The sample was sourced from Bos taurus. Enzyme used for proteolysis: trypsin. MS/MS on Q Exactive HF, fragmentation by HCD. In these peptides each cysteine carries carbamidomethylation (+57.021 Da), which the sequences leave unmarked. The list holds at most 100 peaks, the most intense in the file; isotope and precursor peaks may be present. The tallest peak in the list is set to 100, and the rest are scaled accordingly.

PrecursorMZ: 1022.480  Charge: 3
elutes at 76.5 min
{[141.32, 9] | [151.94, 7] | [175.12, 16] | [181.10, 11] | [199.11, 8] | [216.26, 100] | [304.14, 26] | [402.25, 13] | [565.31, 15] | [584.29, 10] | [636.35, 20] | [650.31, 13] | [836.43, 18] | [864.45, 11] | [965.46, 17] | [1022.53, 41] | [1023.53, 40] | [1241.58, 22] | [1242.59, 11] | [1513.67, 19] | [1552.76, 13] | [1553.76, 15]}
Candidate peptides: {"NHMATITISNDEDAPTIEFEEAAYQVR": 0.90}
Modifications: none; Molecular formula: C131H201N35O48S; Theoretical neutral mass: 3064.4084 Da; Explained intensity: 49%; Backbone bonds with an ion: 8 of 26; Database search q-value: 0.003; From protein: Fraser extracellular matrix complex subunit 1 (FRAS1, F1N740); Precursor neutral mass: 3064.418 Da
Assignments: 175.12 y1 | 402.25 y3 | 565.31 y4 | 636.35 y5 | 836.43 y7 | 965.46 y8 | 1241.58 y10 | 1552.76 y13 | 1513.67 b14 | 650.31 b6-H2O | 864.45 b8-H2O | 181.10 internal PT-H2O | 199.11 internal PT | 1242.59 y10 13C | 1553.76 y13 13C